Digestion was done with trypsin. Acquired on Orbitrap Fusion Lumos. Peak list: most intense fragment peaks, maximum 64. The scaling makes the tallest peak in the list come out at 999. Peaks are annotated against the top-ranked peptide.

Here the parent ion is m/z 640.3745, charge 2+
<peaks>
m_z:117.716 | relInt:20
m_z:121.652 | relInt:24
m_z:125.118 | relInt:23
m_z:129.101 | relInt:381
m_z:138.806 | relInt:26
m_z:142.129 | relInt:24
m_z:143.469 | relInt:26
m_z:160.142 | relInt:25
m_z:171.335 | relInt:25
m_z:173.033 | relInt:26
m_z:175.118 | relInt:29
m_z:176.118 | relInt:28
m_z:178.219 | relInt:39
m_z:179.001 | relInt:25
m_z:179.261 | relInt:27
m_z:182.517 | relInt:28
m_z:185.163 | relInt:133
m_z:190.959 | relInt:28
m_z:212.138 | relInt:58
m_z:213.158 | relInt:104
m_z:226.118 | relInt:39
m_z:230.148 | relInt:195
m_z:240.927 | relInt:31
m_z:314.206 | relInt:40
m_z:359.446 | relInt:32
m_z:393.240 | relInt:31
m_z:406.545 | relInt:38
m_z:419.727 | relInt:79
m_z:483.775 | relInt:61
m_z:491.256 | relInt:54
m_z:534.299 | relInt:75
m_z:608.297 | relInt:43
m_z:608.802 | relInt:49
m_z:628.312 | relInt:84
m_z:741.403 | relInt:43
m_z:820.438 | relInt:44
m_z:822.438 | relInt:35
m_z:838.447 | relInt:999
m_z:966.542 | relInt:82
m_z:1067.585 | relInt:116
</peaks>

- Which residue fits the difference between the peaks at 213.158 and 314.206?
  Gap 101.048: threonine (T), residue mass 101.048.

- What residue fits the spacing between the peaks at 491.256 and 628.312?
  Measured gap 137.056 versus residue mass 137.059: a match to histidine (H).

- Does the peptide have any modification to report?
  No, nothing to report.

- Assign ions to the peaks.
  y1 +R (175.12); y4 +TSQ (491.26); y5 +H (628.31); y7 +PL (838.45); y7^2 (419.73); y8 +K (966.54); y8^2 (483.78); y9 +T (1067.59); y9^2 (534.30); b2 +VL (213.16); b3 +T (314.21); y7-H2O (820.44); a2 (185.16); TK-H2O internal (212.14); TK internal (230.15)

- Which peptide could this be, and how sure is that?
  VLTKPLHTSQR (very high, 99%)

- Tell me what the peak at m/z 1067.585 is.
  Identity of m/z 1067.585: y9 - the last 9 residues (TKPLHTSQR), charge 1+.

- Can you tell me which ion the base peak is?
  The ion y7 gives the peak at m/z 838.447; it corresponds to the last 7 residues (PLHTSQR), charge 1+.

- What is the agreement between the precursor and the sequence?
  Error in ppm: -5.0 (calculated m/z 640.3777).

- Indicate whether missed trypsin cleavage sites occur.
  Missed cleavages: none.